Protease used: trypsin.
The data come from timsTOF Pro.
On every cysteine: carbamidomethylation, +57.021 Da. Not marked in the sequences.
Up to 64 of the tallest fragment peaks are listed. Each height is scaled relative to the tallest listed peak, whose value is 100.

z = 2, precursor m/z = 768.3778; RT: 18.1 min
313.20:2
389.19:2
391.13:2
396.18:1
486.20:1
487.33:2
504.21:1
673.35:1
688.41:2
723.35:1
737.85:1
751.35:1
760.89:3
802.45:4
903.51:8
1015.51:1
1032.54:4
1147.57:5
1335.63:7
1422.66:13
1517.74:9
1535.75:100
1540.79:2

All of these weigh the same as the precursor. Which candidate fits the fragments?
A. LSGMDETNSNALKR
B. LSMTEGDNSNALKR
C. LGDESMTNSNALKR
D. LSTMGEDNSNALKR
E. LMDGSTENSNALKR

Select A (LSGMDETNSNALKR). Matched b and y ion counts: 10 for A, 5 for B, 5 for C, 5 for D and 6 for E.

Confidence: almost certain
What each peak is: 389.19 = b4, 391.13 = internal SGMD, 486.20 = b5-H2O, 487.33 = y4, 504.21 = b5, 688.41 = y6, 802.45 = y7, 903.51 = y8, 1015.51 = y9-NH3, 1032.54 = y9, 1147.57 = y10, 1335.63 = y12, 1422.66 = y13, 1535.75 = precursor